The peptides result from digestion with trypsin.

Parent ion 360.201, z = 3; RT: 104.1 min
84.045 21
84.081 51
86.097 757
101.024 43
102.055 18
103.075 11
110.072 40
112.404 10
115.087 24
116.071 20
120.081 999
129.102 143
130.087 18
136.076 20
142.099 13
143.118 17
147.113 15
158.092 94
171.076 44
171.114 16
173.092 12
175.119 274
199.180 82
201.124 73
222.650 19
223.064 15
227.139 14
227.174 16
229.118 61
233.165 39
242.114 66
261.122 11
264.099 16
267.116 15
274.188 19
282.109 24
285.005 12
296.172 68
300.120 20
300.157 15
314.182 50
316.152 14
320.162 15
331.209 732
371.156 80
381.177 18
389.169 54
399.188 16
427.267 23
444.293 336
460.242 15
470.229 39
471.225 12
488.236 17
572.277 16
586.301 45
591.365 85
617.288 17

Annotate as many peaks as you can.
y1 (175.119) | y2 (274.188) | y3 (331.209) | y4 (444.293) | y4²⁺ (222.650) | y5 (591.365) | b2 (229.118) | b3 (316.152) | b5 (488.236) | y1-NH3 (158.092) | y3-NH3 (314.182) | y4-NH3 (427.267) | b4-H2O (399.188) | b5-H2O (470.229) | b6-H2O (617.288) | a2 (201.124) | a5 (460.242) | internal-LG-CO (143.118) | internal-LG (171.114) | internal-TA (173.092) | internal-TAF (320.162) | internal-ESTA (389.169) | Imm-E-H2O (84.045) | Imm-L/I (86.097) | Imm-E (102.055) | Imm-F (120.081)

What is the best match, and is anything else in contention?
VESTAFLGVR
P(correct): 0.99

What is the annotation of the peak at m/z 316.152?
Identity of m/z 316.152: b3 - the first 3 residues (VES), charge 1+.

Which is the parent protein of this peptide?
TonB-dependent receptor (EC547_05170, A0AB37UZX8, Helicobacter pylori), residues 321 to 330 (shared; other genes: 34).

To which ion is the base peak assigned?
The identity of the m/z 120.081 peak is Imm-F: the immonium ion of phenylalanine.

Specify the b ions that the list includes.
b2, b3 and b5.